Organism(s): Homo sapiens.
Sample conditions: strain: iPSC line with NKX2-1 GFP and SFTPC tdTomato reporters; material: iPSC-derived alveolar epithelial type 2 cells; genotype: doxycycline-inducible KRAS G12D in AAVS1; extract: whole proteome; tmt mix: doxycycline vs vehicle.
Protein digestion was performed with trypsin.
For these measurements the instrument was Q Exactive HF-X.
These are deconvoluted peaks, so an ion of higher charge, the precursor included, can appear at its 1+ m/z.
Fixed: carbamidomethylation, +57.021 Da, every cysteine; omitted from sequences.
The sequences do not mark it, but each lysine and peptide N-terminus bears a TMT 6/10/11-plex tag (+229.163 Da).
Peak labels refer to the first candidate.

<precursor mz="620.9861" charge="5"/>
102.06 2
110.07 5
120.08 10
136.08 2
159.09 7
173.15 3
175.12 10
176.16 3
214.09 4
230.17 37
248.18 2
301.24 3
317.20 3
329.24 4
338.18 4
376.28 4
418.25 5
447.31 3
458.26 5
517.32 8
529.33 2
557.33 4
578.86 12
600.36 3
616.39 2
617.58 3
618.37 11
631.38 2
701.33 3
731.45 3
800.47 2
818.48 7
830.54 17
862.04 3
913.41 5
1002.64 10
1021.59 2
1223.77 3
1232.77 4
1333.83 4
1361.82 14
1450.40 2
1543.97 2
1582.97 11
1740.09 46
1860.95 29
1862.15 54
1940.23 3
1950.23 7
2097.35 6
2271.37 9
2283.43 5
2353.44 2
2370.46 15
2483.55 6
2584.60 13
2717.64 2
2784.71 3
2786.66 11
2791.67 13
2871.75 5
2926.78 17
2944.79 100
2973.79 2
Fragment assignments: y1 175.12, y5 830.54, y9 1543.97, y11 1740.09, y12 2097.35, y13 2283.43, y14 2370.46, y15 2483.55, y16 2584.60, y18 2784.71, b1 317.20, b2 418.25, b3 517.32, b4 618.37, b5 731.45, b6 818.48, b8 1361.82, b14 2271.37, b18 2926.78, y11-NH3++ 862.04, y14-NH3 2353.44, y17-NH3++ 1333.83, b4-H2O 600.36, b6-H2O 800.47, parent-NH3^5 617.58, int(SWK) 631.38, immonium E 102.06, immonium W 159.09, intact tag 230.17
Best candidate: STVTLSWKPVQKVEIGQKR
Probability correct: 0.99
Lower-ranked matches: none in contention
Mods: only the fixed ones
Formula: C130[13C]16H246N32[15N]4O36
Calculated mass: 3099.8944 Da
Error: -0.1 ppm
Matched intensity: 44%
Protein: Apoptosis inhibitor 5 (API5, Q9BZZ5)
Location: 437-455
Protein's organism: Homo sapiens
Observed mass: 3099.894 Da